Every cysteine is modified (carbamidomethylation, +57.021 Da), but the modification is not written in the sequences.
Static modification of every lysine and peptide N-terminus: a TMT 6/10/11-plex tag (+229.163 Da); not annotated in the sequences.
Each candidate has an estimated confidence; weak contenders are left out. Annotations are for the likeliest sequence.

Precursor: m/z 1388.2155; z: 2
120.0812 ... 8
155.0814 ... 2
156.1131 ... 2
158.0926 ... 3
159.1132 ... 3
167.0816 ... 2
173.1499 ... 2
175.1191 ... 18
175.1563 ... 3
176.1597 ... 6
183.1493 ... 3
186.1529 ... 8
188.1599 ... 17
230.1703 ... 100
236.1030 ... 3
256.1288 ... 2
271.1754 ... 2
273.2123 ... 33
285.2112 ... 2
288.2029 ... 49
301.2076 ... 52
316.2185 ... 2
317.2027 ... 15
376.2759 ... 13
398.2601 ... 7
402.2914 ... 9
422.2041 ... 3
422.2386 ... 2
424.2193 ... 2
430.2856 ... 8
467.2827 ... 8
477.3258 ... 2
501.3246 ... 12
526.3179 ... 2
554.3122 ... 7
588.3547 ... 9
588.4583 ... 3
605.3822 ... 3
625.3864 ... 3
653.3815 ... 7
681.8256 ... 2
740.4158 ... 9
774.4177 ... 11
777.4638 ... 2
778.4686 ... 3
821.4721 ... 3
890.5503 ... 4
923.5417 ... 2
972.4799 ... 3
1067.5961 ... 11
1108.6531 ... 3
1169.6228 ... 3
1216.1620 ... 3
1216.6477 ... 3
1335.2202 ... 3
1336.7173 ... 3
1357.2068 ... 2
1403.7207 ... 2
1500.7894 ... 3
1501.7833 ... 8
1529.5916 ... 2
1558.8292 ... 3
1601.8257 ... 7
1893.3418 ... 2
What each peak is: whole tag = 230.1703, b1 = 317.2027, y1 = 376.2759, b3 = 501.3246, b6 = 774.4177, a2 = 402.2914, b4 = 588.3547, b2 = 430.2856, imm F = 120.0812, y6 = 890.5503, b8-CH4SO = 972.4799, y3 = 605.3822, y8 = 1108.6531, y5 = 777.4638, y2 = 477.3258
Possible identities:
  SIASADM(+15.99)DFNQLEAFLTAQTK, 99%
Modifications: oxidation on M7 | Monoisotopic mass: 2774.4202 Da | Precursor error: -1.4 ppm | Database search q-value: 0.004 | Observed mass: 2774.416 Da | Residues the ladder does not order: A5-D6, M7-E13, A14-F15, T17-A18

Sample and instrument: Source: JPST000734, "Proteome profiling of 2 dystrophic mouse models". The material is from Mus musculus. The proteins had been digested by trypsin. Measured on Q Exactive (HCD).